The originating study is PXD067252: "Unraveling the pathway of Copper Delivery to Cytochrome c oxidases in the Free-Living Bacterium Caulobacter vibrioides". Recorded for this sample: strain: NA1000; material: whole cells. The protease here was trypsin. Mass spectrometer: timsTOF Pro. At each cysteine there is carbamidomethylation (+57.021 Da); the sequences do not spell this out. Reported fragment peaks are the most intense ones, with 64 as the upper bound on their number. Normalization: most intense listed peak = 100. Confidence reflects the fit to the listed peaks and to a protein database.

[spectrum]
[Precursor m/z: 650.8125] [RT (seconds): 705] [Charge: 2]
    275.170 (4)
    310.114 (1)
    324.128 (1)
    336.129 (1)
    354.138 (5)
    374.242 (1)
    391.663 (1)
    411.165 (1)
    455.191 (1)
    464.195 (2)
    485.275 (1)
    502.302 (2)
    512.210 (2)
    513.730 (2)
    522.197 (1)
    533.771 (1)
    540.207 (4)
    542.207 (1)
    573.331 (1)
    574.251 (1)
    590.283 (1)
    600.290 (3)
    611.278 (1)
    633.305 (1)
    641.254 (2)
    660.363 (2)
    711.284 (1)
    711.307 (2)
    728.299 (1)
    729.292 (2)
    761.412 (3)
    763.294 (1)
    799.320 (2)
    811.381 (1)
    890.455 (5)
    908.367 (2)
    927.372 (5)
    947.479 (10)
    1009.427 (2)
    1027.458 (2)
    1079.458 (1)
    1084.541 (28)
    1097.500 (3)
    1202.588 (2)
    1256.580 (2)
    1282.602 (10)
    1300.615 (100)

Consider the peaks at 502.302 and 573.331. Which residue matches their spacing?
The residue matching the gap of 71.029 is alanine (A), residue mass 71.037.

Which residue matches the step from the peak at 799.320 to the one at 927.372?
The gap is 128.052, which matches glutamine (Q), residue mass 128.059.

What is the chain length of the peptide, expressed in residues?
13 residues long.

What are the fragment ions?
275.170: y3+, 310.114: int DHG, 336.129: b3-H2O+, 354.138: b3+, 374.242: y4+, 411.165: b4+, 455.191: b9-H2O++, 464.195: b9++, 485.275: y5-NH3+, 502.302: y5+, 512.210: a5+, 513.730: b10++, 522.197: b5-H2O+, 533.771: y11-H2O++, 540.207: b5+, 573.331: y6+, 600.290: y12++, 641.254: b6+, 660.363: y7+, 728.299: b7+, 761.412: y8+, 799.320: b8+, 890.455: y9+, 927.372: b9+, 947.479: y10+, 1009.427: b10-NH3+, 1079.458: b11-H2O+, 1084.541: y11+, 1097.500: b11+, 1300.615: precursor+

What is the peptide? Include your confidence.
TDHGETSAQVAGK
Est. probability: 99%

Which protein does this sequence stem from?
Triosephosphate isomerase (tpiA, Q9A733), residues 106 to 118.

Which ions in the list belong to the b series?
b3, b4, b5, b6, b7, b8, b9, b10 and b11.

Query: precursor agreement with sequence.
The mass error is +3.8 ppm, as the calculated m/z is 650.8100.